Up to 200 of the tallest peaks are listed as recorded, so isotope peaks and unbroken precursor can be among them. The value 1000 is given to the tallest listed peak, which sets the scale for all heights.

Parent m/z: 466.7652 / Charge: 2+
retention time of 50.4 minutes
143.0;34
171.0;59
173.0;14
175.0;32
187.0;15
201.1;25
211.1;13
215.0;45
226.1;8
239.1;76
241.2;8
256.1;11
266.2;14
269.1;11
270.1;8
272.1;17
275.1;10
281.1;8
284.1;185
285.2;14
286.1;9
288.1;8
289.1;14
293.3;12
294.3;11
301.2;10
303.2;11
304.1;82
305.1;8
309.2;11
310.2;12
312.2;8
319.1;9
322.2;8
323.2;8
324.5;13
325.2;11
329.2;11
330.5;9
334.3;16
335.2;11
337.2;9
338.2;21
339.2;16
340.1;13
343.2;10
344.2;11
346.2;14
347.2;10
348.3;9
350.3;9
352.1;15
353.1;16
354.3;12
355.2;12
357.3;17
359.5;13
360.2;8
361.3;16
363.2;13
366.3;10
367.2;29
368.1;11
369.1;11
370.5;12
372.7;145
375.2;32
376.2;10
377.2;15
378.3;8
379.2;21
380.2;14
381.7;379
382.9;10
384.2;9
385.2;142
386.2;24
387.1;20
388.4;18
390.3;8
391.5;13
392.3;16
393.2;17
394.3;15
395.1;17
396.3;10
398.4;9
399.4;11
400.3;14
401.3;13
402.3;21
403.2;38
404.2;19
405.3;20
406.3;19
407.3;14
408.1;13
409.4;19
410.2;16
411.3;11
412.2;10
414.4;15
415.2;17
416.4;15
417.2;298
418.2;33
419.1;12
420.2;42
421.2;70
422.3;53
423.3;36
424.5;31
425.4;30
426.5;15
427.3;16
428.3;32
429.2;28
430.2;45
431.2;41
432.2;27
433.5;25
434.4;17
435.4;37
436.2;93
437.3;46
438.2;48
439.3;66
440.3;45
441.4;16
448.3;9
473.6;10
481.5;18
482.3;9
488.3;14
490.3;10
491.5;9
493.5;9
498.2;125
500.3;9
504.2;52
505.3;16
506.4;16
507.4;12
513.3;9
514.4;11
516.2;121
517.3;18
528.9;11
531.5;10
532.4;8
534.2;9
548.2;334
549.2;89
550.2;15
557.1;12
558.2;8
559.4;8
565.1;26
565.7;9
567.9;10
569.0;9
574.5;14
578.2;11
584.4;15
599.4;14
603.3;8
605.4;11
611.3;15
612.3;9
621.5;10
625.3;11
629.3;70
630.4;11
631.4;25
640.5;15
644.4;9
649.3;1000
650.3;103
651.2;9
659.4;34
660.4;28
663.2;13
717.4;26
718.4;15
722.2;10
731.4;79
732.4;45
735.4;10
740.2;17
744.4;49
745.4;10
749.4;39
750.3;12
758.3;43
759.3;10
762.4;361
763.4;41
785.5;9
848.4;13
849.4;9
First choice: GLITMIER
Estimated confidence: 0.99
Modifications: none
Matched intensity: 56%
Cleavages seen: 6 of 7
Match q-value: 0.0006
Protein: Vacuolar protein sorting-associated protein 13 VPS13 adaptor binding domain-containing protein (TCDM_08061, V5AT23)
Residues the ladder does not order: G1-L2
Peaks accounted for:
* 649.3 = y5
* 381.7 = y6^2
* 762.4 = y6
* 548.2 = y4
* 417.2 = y3
* 284.1 = b3
* 372.7 = y6-H2O^2
* 385.2 = b4
* 498.2 = b5-H2O
* 516.2 = b5
* 650.3 = y5 M+1
* 549.2 = y4 M+1
* 304.1 = y2
* 629.3 = b6
* 171.0 = b2
* 744.4 = y6-H2O
* 758.3 = b7
* 763.4 = y6 M+1
* 143.0 = a2
* 418.2 = y3 M+1
* 175.0 = y1
* 367.2 = b4-H2O
* 631.4 = y5-H2O
* 386.2 = b4 M+1
* 517.3 = b5 M+1
* 630.4 = b6 M+1
* 745.4 = y6-H2O M+1
* 759.3 = b7 M+1

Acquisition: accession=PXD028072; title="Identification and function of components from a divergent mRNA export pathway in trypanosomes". Organism of origin: Trypanosoma cruzi Dm28c. Sample details: strain: Dm28c; treatment: pull-down bait TcSub2. Peptides were produced with trypsin as the protease. These spectra were measured on LTQ Orbitrap XL ETD. Expect fragment mass errors of up to 0.5 m/z.